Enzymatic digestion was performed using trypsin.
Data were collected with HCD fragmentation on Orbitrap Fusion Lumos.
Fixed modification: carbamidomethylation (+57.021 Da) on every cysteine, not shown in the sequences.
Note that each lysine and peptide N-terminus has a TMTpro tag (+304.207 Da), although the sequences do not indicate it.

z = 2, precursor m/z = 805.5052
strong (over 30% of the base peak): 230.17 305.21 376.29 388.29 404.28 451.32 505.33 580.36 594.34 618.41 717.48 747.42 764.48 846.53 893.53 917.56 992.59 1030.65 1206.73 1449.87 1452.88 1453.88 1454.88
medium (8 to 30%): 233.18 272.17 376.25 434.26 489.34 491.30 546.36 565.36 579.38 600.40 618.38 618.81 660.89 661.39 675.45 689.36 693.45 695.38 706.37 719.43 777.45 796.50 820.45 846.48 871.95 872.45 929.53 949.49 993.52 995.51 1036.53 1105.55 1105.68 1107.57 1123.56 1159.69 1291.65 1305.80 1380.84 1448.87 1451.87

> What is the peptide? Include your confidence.
VTLVEAIEK (very high)

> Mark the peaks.
451.32: y(1)+, 404.28: b(1)+, 305.21: intact tag, 1206.73: y(8)+, 917.56: b(6)+, 893.53: y(5)+, 717.48: b(4)+, 618.41: b(3)+, 580.36: y(2)+, 846.53: b(5)+, 764.48: y(4)+, 1030.65: b(7)+, 992.59: y(6)+, 505.33: b(2)+, 376.29: a(1)+, 1159.69: b(8)+, 693.45: y(3)+, 1105.68: y(7)+, 796.50: precursor-H2O++, 600.40: b(3)-H2O+

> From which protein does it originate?
Microtubule-actin cross-linking factor 1, isoforms 1/2/3/4/5 (MACF1, Q9UPN3), residues 2745 to 2753.